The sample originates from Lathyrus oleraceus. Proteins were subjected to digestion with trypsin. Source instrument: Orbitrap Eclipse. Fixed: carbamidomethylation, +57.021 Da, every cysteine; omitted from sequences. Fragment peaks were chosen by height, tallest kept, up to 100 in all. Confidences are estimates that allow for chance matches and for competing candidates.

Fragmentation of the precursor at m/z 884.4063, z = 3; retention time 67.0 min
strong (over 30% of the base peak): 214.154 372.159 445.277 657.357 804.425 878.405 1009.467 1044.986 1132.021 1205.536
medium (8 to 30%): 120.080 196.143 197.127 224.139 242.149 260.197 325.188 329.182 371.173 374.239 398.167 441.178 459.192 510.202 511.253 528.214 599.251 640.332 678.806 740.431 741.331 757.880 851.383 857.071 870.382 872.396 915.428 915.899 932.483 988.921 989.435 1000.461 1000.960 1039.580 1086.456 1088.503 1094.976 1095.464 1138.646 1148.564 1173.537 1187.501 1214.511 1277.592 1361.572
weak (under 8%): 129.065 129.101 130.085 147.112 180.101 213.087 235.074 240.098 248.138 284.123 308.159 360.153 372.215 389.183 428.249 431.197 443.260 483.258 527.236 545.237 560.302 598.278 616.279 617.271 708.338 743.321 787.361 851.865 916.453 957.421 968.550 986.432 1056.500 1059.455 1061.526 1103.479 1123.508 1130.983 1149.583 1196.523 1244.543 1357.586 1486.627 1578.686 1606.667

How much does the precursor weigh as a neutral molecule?
2650.197 Da; that is (m/z − 1.00728) times 3.

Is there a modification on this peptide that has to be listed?
Yes. Modification list: oxidation on M3.

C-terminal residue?
It is lysine (K).

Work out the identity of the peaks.
120.080 Imm-F | 129.101 y1-H2O | 130.085 y1-NH3 | 147.112 y1 | 213.087 PD internal | 214.154 a2 | 224.139 b2-H2O | 235.074 M(+15.99)S internal | 242.149 b2 | 260.197 y2 | 284.123 PDA internal | 325.188 b3-CH4SO | 329.182 y6(2+) | 360.153 FPD internal | 371.173 b3-H2O | 372.159 b3-NH3 | 374.239 y3 | 389.183 b3 | 398.167 PDAN internal | 428.249 y4-NH3 | 445.277 y4 | 459.192 b4-NH3 | 511.253 PDANL internal | 545.237 b5-H2O | 560.302 y5 | 616.279 b6-H2O | 640.332 y6-NH3 | 657.357 y6 | 678.806 b12-H2O(2+) | 741.331 PWRGED internal | 743.321 b13-H2O(2+) | 804.425 y7 | 878.405 precursor-H2O(3+) | 932.483 y8 | 988.921 b17-H2O(2+) | 1000.461 y17-H2O(2+) | 1000.960 y17-NH3(2+) | 1009.467 y17(2+) | 1044.986 y18(2+) | 1056.500 b9-NH3 | 1061.526 y9 | 1088.503 y19(2+) | 1094.976 b19-H2O(2+) | 1095.464 b19-NH3(2+) | 1123.508 y20-NH3(2+) | 1130.983 b20-NH3(2+) | 1132.021 y20(2+) | 1148.564 y10 | 1173.537 y21-CH4SO(2+) | 1187.501 b21-H2O(2+) | 1196.523 b21(2+) | 1205.536 y21(2+) | 1244.543 b22-NH3(2+) | 1277.592 y11 | 1357.586 b12-NH3 | 1486.627 b13-NH3 | 1578.686 y14

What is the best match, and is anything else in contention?
QLM(+15.99)SSAPWRGEDESEQFPDANLK
Estimated probability: 99%

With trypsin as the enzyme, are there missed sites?
Yes; the enzyme missed 1, after R9.